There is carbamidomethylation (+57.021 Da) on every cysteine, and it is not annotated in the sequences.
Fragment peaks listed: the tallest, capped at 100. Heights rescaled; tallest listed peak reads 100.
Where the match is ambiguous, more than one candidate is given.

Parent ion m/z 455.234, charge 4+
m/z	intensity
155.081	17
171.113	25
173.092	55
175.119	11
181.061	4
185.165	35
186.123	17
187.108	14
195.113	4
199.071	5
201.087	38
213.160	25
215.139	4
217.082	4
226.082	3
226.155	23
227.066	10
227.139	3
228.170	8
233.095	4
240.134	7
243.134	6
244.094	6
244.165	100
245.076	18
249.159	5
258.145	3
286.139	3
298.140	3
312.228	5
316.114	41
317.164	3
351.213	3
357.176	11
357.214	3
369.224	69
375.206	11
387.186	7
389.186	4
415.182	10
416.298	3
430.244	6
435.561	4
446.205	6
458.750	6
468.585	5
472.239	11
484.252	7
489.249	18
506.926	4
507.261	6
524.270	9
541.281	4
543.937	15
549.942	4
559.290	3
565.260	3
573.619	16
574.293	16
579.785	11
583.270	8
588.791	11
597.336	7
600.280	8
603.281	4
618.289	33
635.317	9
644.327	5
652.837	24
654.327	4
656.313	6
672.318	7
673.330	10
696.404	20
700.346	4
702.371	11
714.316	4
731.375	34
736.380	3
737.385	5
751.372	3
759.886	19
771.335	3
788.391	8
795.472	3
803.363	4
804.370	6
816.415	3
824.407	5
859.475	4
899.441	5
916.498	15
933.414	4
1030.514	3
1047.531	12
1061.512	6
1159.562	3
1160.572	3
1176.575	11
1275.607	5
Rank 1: VAEDVKEMGKIENMPK
Confidence: secure
Could also be: nothing close
Formula: C77H132N20O26S2 | Intensity explained: 48% | Bond coverage: 14 of 15 | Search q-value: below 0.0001 | Protein: Translation initiation factor IF-3 (infC, Q5LQ58) | Protein positions: 151-166 | Organism: Ruegeria pomeroyi | Precursor neutral mass: 1816.907 Da | Residues the ladder does not order: P15-K16
Peaks accounted for: 171.113 (b2), 226.155 (y2-H2O), 227.139 (y2-NH3), 244.165 (y2), 316.114 (int. AED), 317.164 (int. MGK), 357.176 (int. IEN), 357.214 (int. VKE), 375.206 (y3), 387.186 (a4), 389.186 (int. KEM), 415.182 (b4), 435.561 (y11+++), 446.205 (int. KEMG), 458.750 (y8++), 468.585 (y12+++), 472.239 (int. EDVK), 489.249 (y4), 506.926 (y13+++), 507.261 (y13+++ iso1), 524.270 (y9++), 549.942 (y14+++), 573.619 (y15+++), 579.785 (y10-H2O++), 588.791 (y10++), 600.280 (y5-H2O), 618.289 (y5), 644.327 (y11-NH3++), 652.837 (y11++), 702.371 (y12++), 731.375 (y6), 751.372 (y13-NH3++), 759.886 (y13++), 824.407 (y14++), 859.475 (y7), 916.498 (y8), 1030.514 (y9-NH3), 1047.531 (y9), 1176.575 (y10)
Apparently also in the isolation window: IVVIDPPR/2 at m/z 454.78, with 175.119 (y1), 213.160 (b2), 312.228 (b3), 369.224 (y3), 484.252 (y4), 597.336 (y5), 696.404 (y6), 795.472 (y7)

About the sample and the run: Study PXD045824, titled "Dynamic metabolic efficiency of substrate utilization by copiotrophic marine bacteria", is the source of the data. Organisms in this study: Alteromonas macleodii and Ruegeria pomeroyi DSS-3. Sample details: strain: DSS-3; material: cells; medium: glucose + acetate. Peptides were produced with trypsin as the protease. Spectrometer: Orbitrap Fusion.